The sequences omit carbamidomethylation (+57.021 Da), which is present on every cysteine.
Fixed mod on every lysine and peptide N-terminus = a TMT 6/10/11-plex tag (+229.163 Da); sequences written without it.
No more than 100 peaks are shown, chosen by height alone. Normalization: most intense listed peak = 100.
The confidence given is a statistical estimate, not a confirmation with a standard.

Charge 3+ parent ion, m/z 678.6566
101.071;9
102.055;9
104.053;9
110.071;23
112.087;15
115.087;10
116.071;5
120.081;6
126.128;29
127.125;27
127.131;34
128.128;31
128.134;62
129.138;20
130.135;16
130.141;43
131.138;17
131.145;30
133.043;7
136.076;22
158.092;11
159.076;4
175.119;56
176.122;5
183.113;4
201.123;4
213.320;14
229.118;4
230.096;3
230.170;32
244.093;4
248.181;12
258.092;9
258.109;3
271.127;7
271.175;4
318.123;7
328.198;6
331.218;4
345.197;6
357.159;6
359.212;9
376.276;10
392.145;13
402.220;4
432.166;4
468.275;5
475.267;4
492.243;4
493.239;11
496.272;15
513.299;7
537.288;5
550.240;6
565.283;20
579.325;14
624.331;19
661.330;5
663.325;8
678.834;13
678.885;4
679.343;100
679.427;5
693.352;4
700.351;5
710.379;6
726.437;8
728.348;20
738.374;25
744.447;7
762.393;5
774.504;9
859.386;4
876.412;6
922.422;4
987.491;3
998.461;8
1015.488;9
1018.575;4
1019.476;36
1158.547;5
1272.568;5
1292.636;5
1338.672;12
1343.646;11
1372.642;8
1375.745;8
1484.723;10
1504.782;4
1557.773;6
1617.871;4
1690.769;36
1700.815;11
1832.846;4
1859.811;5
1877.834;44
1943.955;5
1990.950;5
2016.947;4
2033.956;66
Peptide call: DGYYMRPCVLTNCR
Reliability: almost certain, 99%
Formula: C83[13C]4H137N24[15N]O25S3 | Error: -0.2 ppm | Share of listed intensity explained: 53% | Source protein: 4-trimethylaminobutyraldehyde dehydrogenase (ALDH9A1, P49189) | Species: Homo sapiens | Neutral mass: 2032.948 Da | Order not shown by the fragments: T11-C13
Fragment ions: 175.119 = y1, 550.240 = y4, 663.325 = y5, 762.393 = y6, 922.422 = y7, 1019.476 = y8, 345.197 = b1, 402.220 = b2, 565.283 = b3, 728.348 = b4, 859.386 = b5, 1015.488 = b6, 1272.568 = b8, 1484.723 = b10, 158.092 = y1-NH3, 318.123 = y2-NH3, 432.166 = y3-NH3, 1158.547 = y9-NH3, 998.461 = b6-NH3, 537.288 = a3, 700.351 = a4, 987.491 = a6, 2033.956 = precursor, 357.159 = internal PCV, 104.053 = imm M, 112.087 = imm R-NH3, 133.043 = imm C(cam), 136.076 = imm Y, 230.170 = whole tag, 126.128 = tag reporter, 127.125 = tag reporter, 127.131 = tag reporter, 128.128 = tag reporter, 128.134 = tag reporter, 129.138 = tag reporter, 130.135 = tag reporter, 130.141 = tag reporter, 131.138 = tag reporter, 131.145 = tag reporter, 176.122 = y1 13C

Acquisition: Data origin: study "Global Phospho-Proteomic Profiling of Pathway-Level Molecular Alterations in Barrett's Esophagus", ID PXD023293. The sample is from Homo sapiens. Experimental condition: material: esophageal biopsy; multiplexed: Barrett's esophagus, paired adjacent normal and non-Barrett's control biopsies. Protease: trypsin. Analysis was carried out on Q Exactive HF-X. The software merged each recognised isotope cluster into one peak at charge 1.